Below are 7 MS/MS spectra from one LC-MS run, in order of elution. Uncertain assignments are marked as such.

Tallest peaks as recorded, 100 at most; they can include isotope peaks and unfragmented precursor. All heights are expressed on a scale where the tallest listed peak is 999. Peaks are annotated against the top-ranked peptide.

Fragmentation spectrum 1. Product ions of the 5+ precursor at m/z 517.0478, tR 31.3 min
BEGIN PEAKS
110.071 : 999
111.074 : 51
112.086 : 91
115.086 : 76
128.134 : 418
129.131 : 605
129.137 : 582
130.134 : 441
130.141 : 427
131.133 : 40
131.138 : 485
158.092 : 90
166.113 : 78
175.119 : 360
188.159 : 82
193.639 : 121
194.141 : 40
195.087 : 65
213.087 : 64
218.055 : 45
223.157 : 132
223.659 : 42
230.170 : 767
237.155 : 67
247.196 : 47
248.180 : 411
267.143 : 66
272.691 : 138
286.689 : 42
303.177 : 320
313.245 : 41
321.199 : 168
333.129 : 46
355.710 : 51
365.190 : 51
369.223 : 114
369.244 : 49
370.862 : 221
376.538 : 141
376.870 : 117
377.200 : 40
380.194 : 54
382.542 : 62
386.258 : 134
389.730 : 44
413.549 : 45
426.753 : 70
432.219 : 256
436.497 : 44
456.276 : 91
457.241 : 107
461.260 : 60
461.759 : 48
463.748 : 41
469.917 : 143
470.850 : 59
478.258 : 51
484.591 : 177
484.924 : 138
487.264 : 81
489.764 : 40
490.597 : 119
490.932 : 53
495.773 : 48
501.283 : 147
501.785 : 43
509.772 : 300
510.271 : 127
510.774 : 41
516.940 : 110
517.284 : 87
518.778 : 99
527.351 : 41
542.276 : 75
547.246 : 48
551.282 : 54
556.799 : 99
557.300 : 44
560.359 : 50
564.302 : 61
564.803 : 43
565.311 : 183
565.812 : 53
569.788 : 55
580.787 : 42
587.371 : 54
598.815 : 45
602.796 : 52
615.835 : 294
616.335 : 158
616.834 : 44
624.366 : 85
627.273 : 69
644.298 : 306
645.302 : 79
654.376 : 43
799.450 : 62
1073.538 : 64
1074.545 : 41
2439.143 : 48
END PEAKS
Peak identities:
y1	175.12
y2	303.18
y3	432.22
y4	547.25
y5	644.30
y6^2	501.28
y7^2	565.31
y8^2	615.84
b1^2	193.64
b2^2	237.16
b3^2	286.69
y1-NH3	158.09
y5-NH3	627.27
y7-NH3^2	556.80
b2-NH3	456.28
b4-H3PO4^2	321.20
b5-H3PO4^2	389.73
int. TQK(tmt)	587.37
immonium H	110.07
immonium R-NH3	112.09
intact tag	230.17
reporter	128.13
reporter	129.13
reporter	129.14
reporter	130.13
reporter	130.14
reporter	131.13
reporter	131.14
immonium H iso1	111.07
b1^2 iso1	194.14
y6^2 iso1	501.79
y7-NH3^2 iso1	557.30
y7^2 iso1	565.81
y8^2 iso1	616.34
y8^2 iso2	616.83
y5 iso1	645.30
Ranking:
  (tmt)-RSVS(ph)HGS(ph)NHTQK(tmt)PDEQR, probability 0.90
  (tmt)-RSVS(ph)HGSNHT(ph)QK(tmt)PDEQR, probability 0.10
Localization is not certain.

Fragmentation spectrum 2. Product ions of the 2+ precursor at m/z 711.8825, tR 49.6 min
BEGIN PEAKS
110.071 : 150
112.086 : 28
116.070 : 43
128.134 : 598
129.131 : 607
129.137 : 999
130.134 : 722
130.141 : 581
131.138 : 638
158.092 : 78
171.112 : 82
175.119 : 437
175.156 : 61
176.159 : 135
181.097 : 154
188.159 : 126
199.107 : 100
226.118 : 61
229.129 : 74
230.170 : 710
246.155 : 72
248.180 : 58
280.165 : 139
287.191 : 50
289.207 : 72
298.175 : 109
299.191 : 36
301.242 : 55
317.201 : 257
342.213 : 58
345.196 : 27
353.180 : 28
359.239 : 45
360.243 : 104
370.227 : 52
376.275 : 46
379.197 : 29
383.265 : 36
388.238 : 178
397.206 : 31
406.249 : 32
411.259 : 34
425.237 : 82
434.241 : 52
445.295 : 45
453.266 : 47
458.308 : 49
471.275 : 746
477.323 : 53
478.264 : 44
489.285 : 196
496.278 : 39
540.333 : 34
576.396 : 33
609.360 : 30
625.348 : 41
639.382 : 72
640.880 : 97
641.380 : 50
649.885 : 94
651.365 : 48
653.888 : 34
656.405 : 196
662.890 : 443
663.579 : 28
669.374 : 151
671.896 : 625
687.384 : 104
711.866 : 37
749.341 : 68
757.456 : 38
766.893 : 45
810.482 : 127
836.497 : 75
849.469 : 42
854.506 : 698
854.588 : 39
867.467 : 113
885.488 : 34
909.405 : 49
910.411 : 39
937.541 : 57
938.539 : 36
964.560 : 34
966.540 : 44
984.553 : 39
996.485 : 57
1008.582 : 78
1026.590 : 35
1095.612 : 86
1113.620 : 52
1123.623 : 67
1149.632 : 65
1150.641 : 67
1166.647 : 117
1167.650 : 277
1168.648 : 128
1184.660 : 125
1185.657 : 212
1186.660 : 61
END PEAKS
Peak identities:
y1	175.12
y2	246.16
y3	359.24
y4	458.31
y6	656.41
y7	757.46
y8	854.51
b1	317.20
b2	388.24
y1-NH3	158.09
y2-NH3	229.13
y3-NH3	342.21
y6-NH3	639.38
y8-H2O	836.50
y9-H3PO4	937.54
y10-H3PO4	1008.58
b2-H2O	370.23
b3-H3PO4	471.28
b5-H3PO4	669.37
b5-H2O	749.34
b7-H3PO4	867.47
b8-H3PO4	966.54
a1	289.21
a2	360.24
precursor-H3PO4^2	662.89
int. PT-CO	171.11
int. PT-H2O	181.10
int. PT	199.11
int. PTV-H2O	280.17
int. PTV	298.18
int. PTPT	397.21
int. PTVI	411.26
int. PTPTV	496.28
int. PTPTVI	609.36
immonium R-NH3	112.09
intact tag	230.17
reporter	128.13
reporter	129.13
reporter	129.14
reporter	130.13
reporter	130.14
reporter	131.14
y9-H3PO4 iso1	938.54
Ranking:
  (tmt)-SAT(ph)PTPTVIAR, probability 0.99

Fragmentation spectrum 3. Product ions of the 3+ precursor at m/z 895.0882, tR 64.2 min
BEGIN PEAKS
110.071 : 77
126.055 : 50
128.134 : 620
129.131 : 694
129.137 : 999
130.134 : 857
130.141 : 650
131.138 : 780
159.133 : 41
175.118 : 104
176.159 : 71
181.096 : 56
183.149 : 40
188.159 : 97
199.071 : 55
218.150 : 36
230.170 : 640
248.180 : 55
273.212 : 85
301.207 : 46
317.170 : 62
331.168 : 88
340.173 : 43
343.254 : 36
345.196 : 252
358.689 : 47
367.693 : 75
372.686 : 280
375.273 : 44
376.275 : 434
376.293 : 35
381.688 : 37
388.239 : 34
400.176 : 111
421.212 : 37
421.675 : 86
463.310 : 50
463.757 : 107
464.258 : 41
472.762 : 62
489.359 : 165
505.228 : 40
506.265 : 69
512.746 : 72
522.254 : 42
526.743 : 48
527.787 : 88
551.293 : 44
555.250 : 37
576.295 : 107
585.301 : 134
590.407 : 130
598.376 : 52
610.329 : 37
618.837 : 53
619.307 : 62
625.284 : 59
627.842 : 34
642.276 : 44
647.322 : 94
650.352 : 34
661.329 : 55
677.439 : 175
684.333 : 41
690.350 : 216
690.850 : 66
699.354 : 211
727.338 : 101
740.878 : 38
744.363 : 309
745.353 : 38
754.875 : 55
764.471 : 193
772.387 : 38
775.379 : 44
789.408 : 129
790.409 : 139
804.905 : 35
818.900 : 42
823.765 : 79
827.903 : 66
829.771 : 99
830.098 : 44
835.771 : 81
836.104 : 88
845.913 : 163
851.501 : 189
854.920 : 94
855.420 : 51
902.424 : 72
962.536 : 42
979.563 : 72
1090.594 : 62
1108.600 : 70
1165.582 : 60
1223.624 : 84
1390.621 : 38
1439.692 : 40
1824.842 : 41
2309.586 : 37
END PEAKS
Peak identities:
y1	376.28
y2	489.36
y3	590.41
y4	677.44
y5	764.47
y6	851.50
y7	979.56
y8	1108.60
y9	1223.62
b1	345.20
b2	505.23
b3	661.33
b3^2	331.17
b4^2	421.68
b6^2	526.74
b7^2	555.25
y7-NH3	962.54
y8-H2O	1090.59
b4-H3PO4	744.36
b4-H3PO4^2	372.69
b5-H3PO4^2	421.21
b7-H3PO4^2	506.27
b9-H3PO4^2	625.28
intact tag	230.17
reporter	128.13
reporter	129.13
reporter	129.14
reporter	130.13
reporter	130.14
reporter	131.14
Ranking:
  (tmt)-DC(cam)RT(ph)PLGAS(ph)LDEQSSSTLK(tmt), probability 0.99

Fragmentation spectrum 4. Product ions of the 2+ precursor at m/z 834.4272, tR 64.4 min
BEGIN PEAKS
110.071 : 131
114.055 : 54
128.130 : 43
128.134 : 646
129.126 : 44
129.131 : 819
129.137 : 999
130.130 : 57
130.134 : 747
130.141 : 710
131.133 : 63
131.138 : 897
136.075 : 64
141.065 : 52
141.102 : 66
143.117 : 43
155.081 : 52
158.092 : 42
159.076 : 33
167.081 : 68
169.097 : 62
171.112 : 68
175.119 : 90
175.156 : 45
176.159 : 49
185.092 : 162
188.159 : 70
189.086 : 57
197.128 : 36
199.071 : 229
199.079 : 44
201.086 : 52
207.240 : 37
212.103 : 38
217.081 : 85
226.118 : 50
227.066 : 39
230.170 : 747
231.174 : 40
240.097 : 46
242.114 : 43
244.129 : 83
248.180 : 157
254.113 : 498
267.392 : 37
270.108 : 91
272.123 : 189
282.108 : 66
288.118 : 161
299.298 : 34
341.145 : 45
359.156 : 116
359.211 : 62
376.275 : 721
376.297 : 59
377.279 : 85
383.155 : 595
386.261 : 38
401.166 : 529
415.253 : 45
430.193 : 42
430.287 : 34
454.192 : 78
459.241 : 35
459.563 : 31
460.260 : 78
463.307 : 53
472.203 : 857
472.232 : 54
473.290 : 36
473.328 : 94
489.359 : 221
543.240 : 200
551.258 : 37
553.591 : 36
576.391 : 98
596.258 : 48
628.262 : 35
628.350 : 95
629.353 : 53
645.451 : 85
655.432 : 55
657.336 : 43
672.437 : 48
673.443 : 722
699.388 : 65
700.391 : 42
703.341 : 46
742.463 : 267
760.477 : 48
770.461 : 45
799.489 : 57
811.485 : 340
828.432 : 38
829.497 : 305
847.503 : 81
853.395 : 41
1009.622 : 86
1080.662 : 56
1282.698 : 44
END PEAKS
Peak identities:
y1	376.28
y2	489.36
y3	576.39
y4	673.44
y5	760.48
b1	114.06
b2	185.09
b3	272.12
b4	401.17
b5	472.20
b6	543.24
y4-H2O	655.43
y5-H2O	742.46
y6-H3PO4	829.50
b2-H2O	167.08
b3-H2O	254.11
b4-H2O	383.16
b5-H2O	454.19
a3	244.13
int. AS-H2O	141.07
int. AV-CO	143.12
int. AS	159.08
int. AV	171.11
int. SE-CO	189.09
int. SE-H2O	199.07
int. EA	201.09
int. SE	217.08
int. ASE-H2O	270.11
int. ASE	288.12
int. ASEA	359.16
intact tag	230.17
reporter	128.13
reporter	128.13
reporter	129.13
reporter	129.13
reporter	129.14
reporter	130.13
reporter	130.13
reporter	130.14
reporter	131.13
reporter	131.14
intact tag iso1	231.17
y1 iso1	377.28
Ranking:
  (ac)-AASEAAVVS(ph)SPSLK(tmt), probability 0.50
  (ac)-AASEAAVVSS(ph)PSLK(tmt), probability 0.45
Localization is not certain.

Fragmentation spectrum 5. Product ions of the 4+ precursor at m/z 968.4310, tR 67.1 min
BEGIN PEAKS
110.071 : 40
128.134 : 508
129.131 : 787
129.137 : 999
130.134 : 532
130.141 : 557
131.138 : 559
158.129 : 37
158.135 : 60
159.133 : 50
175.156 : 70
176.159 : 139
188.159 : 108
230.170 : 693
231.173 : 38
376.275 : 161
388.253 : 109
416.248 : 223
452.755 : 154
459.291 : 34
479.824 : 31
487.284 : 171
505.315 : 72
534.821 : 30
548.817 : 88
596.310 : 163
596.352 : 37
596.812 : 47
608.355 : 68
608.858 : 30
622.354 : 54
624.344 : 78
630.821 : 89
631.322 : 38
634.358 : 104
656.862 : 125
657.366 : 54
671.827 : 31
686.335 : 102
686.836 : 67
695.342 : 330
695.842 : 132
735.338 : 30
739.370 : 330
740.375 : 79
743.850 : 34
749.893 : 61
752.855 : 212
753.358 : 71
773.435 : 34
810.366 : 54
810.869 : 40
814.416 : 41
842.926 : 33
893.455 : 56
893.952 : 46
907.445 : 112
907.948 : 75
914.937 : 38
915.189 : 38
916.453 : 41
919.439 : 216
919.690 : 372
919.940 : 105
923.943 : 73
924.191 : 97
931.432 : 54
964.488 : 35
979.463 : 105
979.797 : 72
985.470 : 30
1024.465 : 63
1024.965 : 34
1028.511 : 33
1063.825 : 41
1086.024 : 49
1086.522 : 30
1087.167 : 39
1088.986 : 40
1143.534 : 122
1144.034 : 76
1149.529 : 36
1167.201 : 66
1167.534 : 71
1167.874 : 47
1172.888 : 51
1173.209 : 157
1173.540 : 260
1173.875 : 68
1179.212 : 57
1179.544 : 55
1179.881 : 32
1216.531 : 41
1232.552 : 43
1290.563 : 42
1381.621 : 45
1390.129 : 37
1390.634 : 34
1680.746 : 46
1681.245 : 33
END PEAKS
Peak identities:
y1	376.28
y2	505.32
y3	634.36
y5^2	452.76
y8^2	596.31
b1	416.25
b2	487.28
b3	624.34
b4	739.37
b5^2	548.82
b6^2	622.35
y4-NH3	773.44
y9-H3PO4^2	630.82
y10-H3PO4^2	695.34
y11-H3PO4^2	752.86
y12-H3PO4^2	810.37
y14-H3PO4^2	931.43
y16-H3PO4^2	1024.47
y17-H3PO4^2	1088.99
b7-H3PO4^2	656.86
b9-H3PO4^2	749.89
b10-H3PO4^2	814.42
b11-H3PO4^2	842.93
b12-H3PO4^2	907.45
b14-H3PO4^2	1028.51
b15-H3PO4^2	1086.02
b16-H3PO4^2	1143.53
a1	388.25
a2	459.29
a3	596.35
immonium H	110.07
intact tag	230.17
reporter	128.13
reporter	129.13
reporter	129.14
reporter	130.13
reporter	130.14
reporter	131.14
intact tag iso1	231.17
y8^2 iso1	596.81
y9-H3PO4^2 iso1	631.32
b7-H3PO4^2 iso1	657.37
y10-H3PO4^2 iso1	695.84
b4 iso1	740.38
y11-H3PO4^2 iso1	753.36
y12-H3PO4^2 iso1	810.87
b12-H3PO4^2 iso1	907.95
y16-H3PO4^2 iso1	1024.97
b15-H3PO4^2 iso1	1086.52
b16-H3PO4^2 iso1	1144.03
Ranking:
  (tmt)-WAHDK(tmt)FS(ph)GEEGEIEDDES(ph)GTENREEK(tmt), probability 0.90
  (tmt)-WAHDK(tmt)FS(ph)GEEGEIEDDESGT(ph)ENREEK(tmt), probability 0.10
Localization is not certain.

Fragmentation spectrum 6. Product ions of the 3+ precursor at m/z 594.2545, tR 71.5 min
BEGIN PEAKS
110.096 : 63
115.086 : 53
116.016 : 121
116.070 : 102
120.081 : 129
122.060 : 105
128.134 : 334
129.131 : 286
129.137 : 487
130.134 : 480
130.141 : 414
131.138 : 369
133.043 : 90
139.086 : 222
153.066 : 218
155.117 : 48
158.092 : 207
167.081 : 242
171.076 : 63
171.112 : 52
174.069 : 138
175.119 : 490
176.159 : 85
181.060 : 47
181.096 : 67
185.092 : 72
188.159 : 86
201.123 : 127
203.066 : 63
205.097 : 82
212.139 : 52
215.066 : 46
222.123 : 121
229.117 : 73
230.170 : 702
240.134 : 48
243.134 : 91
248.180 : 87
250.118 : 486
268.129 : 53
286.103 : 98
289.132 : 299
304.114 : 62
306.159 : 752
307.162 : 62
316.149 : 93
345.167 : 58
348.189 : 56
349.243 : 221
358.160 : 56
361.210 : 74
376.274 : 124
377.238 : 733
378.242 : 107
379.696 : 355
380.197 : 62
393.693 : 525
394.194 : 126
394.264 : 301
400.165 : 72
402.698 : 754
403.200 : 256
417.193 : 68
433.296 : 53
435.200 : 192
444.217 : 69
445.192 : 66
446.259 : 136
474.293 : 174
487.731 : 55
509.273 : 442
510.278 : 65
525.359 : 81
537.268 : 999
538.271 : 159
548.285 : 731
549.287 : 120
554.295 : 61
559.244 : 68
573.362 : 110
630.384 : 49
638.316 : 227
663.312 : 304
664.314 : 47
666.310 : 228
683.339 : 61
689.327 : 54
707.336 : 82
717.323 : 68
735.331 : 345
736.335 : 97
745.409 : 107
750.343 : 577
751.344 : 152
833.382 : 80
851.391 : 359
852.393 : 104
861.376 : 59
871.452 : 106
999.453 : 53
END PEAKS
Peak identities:
y1	175.12
y2	306.16
y3	435.20
y4	548.29
y5	663.31
y6	750.34
y7	851.39
b1	377.24
b2	537.27
b3	666.31
y1-NH3	158.09
y2-NH3	289.13
y3-H2O	417.19
y7-H2O	833.38
b4-H3PO4	735.33
a1	349.24
a2	509.27
a3	638.32
int. DL-CO	201.12
int. SD	203.07
int. DL	229.12
int. LE	243.13
int. TSD-H2O	286.10
int. TSD	304.11
int. SDL	316.15
int. DLE	358.16
int. SDLE	445.19
immonium F	120.08
immonium C(cam)	133.04
intact tag	230.17
reporter	128.13
reporter	129.13
reporter	129.14
reporter	130.13
reporter	130.14
reporter	131.14
y2 iso1	307.16
b1 iso1	378.24
a2 iso1	510.28
b2 iso1	538.27
y4 iso1	549.29
y5 iso1	664.31
b4-H3PO4 iso1	736.34
y6 iso1	751.34
y7 iso1	852.39
Ranking:
  (tmt)-FC(cam)ES(ph)PTSDLEMR, probability 0.99

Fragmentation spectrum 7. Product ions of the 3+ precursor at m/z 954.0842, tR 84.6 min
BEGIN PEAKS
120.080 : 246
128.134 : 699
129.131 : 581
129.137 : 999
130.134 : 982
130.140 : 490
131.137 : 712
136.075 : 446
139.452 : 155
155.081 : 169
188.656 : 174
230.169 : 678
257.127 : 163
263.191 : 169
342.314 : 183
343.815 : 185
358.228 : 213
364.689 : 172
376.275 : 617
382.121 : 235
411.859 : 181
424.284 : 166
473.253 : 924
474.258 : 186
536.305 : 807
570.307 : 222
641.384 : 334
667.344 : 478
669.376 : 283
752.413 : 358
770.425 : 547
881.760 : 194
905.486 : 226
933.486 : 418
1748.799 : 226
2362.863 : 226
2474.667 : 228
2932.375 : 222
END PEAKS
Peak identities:
y1	376.28
y2	536.31
y3	667.34
b1	358.23
b2	473.25
b3	570.31
b4	669.38
b5	770.43
b6	933.49
b5-H2O	752.41
a4	641.38
a6	905.49
immonium F	120.08
immonium Y	136.08
intact tag	230.17
reporter	128.13
reporter	129.13
reporter	129.14
reporter	130.13
reporter	130.14
reporter	131.14
b2 iso1	474.26
Ranking:
  (tmt)-QDPVTYIS(ph)ETDEEDDFMC(cam)K(tmt), probability 0.70
  (tmt)-QDPVTYISET(ph)DEEDDFMC(cam)K(tmt), probability 0.30
Localization is not certain.

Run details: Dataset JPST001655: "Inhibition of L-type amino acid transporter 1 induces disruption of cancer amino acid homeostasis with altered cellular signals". The sample comes from Homo sapiens. Tryptic phosphopeptides enriched by Fe(III)-IMAC, TMT 10-plex labeled, mixed, high pH C18 fractionated; nano LC-MS/MS on Q Exactive, MS2-based TMT quantitation. Protease used: trypsin. Which instrument? Q Exactive.